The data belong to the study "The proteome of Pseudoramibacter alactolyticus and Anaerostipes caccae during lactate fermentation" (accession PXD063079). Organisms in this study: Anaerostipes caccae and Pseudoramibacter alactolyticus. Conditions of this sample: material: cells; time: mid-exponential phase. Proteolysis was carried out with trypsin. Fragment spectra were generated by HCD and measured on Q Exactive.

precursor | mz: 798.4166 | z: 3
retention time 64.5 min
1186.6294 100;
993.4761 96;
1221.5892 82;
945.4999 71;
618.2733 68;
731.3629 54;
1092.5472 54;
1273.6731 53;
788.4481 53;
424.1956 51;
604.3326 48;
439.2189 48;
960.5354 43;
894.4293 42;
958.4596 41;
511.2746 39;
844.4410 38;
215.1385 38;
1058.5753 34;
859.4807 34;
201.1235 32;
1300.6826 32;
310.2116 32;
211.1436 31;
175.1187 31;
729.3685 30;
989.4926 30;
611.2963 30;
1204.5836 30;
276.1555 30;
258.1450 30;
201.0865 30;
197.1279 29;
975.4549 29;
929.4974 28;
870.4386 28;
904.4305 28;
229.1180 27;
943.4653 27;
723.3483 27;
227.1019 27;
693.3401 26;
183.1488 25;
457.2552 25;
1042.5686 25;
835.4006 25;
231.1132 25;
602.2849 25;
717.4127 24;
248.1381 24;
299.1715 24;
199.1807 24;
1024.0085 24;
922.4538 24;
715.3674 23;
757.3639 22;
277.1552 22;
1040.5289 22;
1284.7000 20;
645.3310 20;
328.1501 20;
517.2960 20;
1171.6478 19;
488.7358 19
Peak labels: 517.2960 is y5; 604.3326 is y6; 717.4127 is y7; 788.4481 is y8; 859.4807 is y9; 960.5354 is y10; 1186.6294 is y12; 1273.6731 is y13; 618.2733 is b7; 731.3629 is b8; 894.4293 is b9; 989.4926 is b10-H2O; 258.1450 is internal GTV; 328.1501 is internal PET
Proposed sequence: SGTVSADIYLLSPETAAISAIEGK (0.85)
Mods: none
Chemical formula: C105H173N25O38
Monoisotopic mass: 2392.2373 Da
Precursor mass error: -3.9 ppm
Bond coverage: 11 of 23
Protein's organism: Pseudoramibacter alactolyticus
Observed mass: 2392.228 Da
Residues the ladder does not order: S1-D7, P13-E14, A20-K24